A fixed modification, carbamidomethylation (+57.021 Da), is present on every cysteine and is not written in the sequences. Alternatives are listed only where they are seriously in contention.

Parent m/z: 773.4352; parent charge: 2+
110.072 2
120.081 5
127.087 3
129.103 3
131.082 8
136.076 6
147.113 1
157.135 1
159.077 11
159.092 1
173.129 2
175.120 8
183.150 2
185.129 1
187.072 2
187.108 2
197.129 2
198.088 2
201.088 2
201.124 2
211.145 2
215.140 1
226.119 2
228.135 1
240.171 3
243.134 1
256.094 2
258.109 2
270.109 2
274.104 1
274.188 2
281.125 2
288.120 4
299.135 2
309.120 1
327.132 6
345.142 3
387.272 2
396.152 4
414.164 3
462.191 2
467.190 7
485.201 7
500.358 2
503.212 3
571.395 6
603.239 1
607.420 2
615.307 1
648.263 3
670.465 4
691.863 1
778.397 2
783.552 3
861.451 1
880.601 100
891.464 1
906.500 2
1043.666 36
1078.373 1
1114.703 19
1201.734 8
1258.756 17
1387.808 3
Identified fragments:
175.120 y1+ +R
274.188 y2+ +V
387.272 y3+ +L
500.358 y4+ +L
571.395 y5+ +A
670.465 y6+ +V
783.552 y7+ +L
880.601 y8+ +P
1043.666 y9+ +Y
1114.703 y10+ +A
1201.734 y11+ +S
1258.756 y12+ +G
1387.808 y13+ +E
159.077 b2+ +SA
288.120 b3+ +E
345.142 b4+ +G
503.212 b6+ +SA
270.109 b3-H2O+
327.132 b4-H2O+
414.164 b5-H2O+
485.201 b6-H2O+
648.263 b7-H2O+
131.082 a2+
157.135 int(AL-CO)
183.150 int(PL-CO)
185.129 int(AL)
187.072 int(EG)
201.088 int(AE)
211.145 int(PL)
256.094 int(EGS-H2O)
258.109 int(AEG)
274.104 int(EGS)
607.420 int(PLVALL)
136.076 immonium Y
Best match: SAEGSAYPLVALLVR, 0.99
Elemental formula: C70H116N18O21 | Monoisotopic mass: 1544.8562 Da | Mass error: -0.3 ppm | Matched intensity: 82% | Bond coverage: 13 of 14 | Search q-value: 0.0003 | Species: Enterobacter cloacae | Precursor neutral mass: 1544.856 Da

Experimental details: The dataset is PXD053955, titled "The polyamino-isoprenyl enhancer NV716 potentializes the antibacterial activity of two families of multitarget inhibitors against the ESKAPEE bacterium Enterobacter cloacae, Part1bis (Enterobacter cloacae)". Origin (species): Enterobacter cloacae. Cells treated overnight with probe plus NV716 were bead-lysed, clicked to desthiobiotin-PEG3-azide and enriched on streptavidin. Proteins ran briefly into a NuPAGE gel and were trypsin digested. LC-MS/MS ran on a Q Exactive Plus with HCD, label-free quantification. Protein digestion was performed with trypsin. These spectra were measured on Q Exactive Plus. Fragments with a clear isotope pattern were recalculated as singly charged ions.